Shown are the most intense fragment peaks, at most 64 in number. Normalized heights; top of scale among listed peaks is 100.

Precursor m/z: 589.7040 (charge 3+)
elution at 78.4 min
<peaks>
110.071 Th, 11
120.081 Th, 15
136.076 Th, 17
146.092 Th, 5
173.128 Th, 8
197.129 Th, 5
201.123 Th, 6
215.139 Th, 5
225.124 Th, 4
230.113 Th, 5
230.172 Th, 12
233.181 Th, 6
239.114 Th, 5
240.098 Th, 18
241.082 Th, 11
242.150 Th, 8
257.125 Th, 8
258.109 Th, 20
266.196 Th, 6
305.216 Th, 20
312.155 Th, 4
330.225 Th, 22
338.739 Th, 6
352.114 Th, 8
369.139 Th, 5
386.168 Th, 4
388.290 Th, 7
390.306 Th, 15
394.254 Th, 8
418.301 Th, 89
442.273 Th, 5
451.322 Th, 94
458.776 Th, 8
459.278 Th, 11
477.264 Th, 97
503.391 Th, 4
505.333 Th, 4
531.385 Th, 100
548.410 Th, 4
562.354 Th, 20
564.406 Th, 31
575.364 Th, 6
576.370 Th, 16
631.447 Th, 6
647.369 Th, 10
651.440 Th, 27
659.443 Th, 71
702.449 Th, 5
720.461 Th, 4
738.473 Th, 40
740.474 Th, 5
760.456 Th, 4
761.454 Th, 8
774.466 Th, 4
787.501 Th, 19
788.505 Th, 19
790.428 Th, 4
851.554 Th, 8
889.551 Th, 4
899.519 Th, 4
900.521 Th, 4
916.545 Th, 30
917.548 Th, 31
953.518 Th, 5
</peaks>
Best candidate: (+304.21)-LIQQELSSLK(+304.21) - 99%
Molecular formula: C67[13C]14H141N15[15N]4O23
Backbone bonds with an ion: 9 of 9
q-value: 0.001
From protein: AP-4 complex subunit epsilon-1 (AP4E1, Q9UPM8)
Precursor neutral mass: 1766.090 Da
Peak identities: internal LS-CO at 173.13; internal LS at 201.12; internal QE-CO at 230.11; internal QE-H2O at 240.10; internal IQ at 242.15; internal QQ at 257.13; internal QE at 258.11; whole tag at 305.22; internal QQE at 386.17; a1 at 390.31; b1 at 418.30; y1 at 451.32; a2 at 503.39; b2 at 531.39; y2 at 564.41; a3 at 631.45; y3 at 651.44; b3 at 659.44; y4-H2O at 720.46; y4 at 738.47; b4 at 787.50; y5 at 851.55; b5-NH3 at 899.52; b5-NH3 13C at 900.52; b5 at 916.55; b5 13C at 917.55

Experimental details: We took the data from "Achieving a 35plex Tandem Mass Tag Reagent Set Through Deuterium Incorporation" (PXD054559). Biological source: Homo sapiens. Sample details: material: cells. Cleaved with trypsin. Fragmented using HCD.